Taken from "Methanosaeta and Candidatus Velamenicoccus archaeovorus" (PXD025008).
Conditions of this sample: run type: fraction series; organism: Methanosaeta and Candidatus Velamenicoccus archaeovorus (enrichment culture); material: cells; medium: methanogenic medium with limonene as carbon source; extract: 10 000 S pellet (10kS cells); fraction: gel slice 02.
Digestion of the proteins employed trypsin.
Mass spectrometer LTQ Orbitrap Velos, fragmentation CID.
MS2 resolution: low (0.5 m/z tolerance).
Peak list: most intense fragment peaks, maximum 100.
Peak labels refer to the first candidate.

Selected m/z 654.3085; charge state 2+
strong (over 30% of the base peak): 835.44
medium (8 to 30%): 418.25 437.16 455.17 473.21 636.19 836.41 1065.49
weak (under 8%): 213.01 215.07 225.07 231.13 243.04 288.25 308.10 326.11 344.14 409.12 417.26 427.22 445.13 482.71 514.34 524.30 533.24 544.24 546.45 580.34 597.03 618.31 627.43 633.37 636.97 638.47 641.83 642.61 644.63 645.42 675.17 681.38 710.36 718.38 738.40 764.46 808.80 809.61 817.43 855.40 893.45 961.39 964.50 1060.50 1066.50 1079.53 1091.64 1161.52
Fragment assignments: y2-NH3 at 231.13, b3-H2O at 326.11, b5 at 544.24, y11++ at 597.03, y6 at 633.37, parent-H2O++ at 645.42, y7 at 764.46, y8 at 893.45, b9 at 961.39, y9 at 964.50, b10 at 1060.50, y10 at 1079.53, b11 at 1161.52
Proposed sequence: DLDAEMGTQVTK
Confidence: 85%
Other possibilities: DLDEAMGTQVTK, probability 5%
Two adjacent residues could be the other way round.
Mods: none
Chemical formula: C53H90N14O22S
Monoisotopic mass: 1306.6075 Da
Precursor mass error: -3.8 ppm
Explained intensity: 15%
Backbone bonds with an ion: 9 of 11
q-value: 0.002
Order taken from the database: G7-Q9